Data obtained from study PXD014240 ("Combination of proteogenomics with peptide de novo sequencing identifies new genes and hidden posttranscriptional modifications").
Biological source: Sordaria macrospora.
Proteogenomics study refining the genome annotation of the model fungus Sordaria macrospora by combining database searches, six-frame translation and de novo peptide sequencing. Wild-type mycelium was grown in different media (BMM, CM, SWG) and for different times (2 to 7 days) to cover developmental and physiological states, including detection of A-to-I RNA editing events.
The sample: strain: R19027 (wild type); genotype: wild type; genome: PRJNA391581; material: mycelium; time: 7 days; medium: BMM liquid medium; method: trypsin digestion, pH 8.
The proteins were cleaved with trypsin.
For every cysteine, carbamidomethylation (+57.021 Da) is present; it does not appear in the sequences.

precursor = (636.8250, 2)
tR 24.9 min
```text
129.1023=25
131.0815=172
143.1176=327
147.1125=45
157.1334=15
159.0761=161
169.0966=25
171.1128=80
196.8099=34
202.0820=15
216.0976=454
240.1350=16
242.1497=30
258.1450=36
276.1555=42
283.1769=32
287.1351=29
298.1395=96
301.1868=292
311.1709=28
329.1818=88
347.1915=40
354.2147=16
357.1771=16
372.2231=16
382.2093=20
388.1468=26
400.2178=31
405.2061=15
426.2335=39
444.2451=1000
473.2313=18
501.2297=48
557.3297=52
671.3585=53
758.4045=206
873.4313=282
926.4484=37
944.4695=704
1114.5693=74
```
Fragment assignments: 129.1023 [y1-H2O], 131.0815 [a2], 143.1176 [int. GI-CO], 147.1125 [y1], 159.0761 [b2], 169.0966 [int. PA], 171.1128 [int. GI], 202.0820 [int. SN], 216.0976 [b3], 242.1497 [int. AGI], 258.1450 [y2-H2O], 276.1555 [y2], 298.1395 [int. PAE], 301.1868 [a4], 311.1709 [b4-H2O], 329.1818 [b4], 347.1915 [y3], 357.1771 [int. GIAD], 372.2231 [a5], 382.2093 [b5-H2O], 388.1468 [int. ADSN], 400.2178 [b5], 426.2335 [y4-H2O], 444.2451 [y4], 557.3297 [y5], 758.4045 [y7], 873.4313 [y8], 926.4484 [b10], 944.4695 [y9], 1114.5693 [y11]
Sequences that fit:
1) SAGIADSNIPAEK	99%
Chemical formula: C53H89N15O21; Monoisotopic mass: 1271.6357 Da; Precursor error: -0.2 ppm; Bond coverage: 10 of 12; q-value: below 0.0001; Taxon: Sordaria macrospora